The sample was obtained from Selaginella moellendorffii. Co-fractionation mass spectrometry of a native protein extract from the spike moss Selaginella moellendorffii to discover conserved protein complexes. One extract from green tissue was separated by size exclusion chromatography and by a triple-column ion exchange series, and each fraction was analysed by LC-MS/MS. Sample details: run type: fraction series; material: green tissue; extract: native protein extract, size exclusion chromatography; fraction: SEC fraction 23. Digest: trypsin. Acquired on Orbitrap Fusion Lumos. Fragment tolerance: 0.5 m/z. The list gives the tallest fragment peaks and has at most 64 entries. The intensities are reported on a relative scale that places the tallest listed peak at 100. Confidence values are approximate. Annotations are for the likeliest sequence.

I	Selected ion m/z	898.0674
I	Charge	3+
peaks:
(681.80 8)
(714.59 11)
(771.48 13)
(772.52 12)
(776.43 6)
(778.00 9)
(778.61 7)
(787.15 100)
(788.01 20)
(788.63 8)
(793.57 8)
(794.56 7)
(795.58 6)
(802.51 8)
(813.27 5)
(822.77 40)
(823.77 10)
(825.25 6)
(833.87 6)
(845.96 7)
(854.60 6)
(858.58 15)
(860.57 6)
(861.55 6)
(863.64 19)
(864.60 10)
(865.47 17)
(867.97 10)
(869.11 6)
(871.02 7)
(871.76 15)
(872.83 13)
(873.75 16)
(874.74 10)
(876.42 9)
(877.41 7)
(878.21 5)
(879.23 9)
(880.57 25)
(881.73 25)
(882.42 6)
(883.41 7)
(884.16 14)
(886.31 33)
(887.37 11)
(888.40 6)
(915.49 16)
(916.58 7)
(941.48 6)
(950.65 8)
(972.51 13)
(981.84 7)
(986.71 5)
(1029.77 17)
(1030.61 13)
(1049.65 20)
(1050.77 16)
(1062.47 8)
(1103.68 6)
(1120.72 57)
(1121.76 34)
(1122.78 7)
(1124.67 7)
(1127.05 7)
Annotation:
714.59 → y8
771.48 → y9
858.58 → y10
915.49 → y11
972.51 → y12
1029.77 → y13
681.80 → y17(2+)
787.15 → y20(2+)
822.77 → y21(2+)
886.31 → y23(2+)
793.57 → b9
1049.65 → b13
1120.72 → b14
950.65 → y25(2+) or a12
916.58 → y11 M+1
1030.61 → y13 M+1
1050.77 → b13 M+1
1121.76 → b14 M+1
First choice: MYQGGGGAAAGGAAPGGGAGFGGGSGGSDGPGPK
Estimated probability: 90%
Molecular formula: C111H166N36O41S
Monoisotopic mass: 2691.1732 Da
Precursor error: +2.7 ppm
Matched intensity: 50%
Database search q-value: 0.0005
Measured neutral mass: 2691.180 Da